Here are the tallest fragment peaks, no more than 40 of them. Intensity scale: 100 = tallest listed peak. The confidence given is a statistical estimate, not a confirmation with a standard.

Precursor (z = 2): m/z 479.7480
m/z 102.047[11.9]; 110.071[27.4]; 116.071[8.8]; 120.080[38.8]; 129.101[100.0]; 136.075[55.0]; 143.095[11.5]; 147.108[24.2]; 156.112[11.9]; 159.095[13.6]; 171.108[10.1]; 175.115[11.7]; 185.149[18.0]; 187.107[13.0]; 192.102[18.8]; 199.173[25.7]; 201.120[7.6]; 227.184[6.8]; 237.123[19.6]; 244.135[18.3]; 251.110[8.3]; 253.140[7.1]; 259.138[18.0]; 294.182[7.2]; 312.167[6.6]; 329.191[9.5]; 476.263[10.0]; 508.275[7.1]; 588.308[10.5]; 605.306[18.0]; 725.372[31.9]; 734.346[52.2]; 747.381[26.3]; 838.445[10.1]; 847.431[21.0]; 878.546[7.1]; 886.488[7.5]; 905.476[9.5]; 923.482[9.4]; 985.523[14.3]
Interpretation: YTSVVDKF (40%); alternatively something unlisted (60%)
Observed mass: 957.481 Da
Ion assignments: 136.075 (imm. Y) | 120.080 (imm. F) | 237.123 (a2) | 294.182 (y2) | 508.275 (y4)

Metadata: The digesting enzyme was trypsin.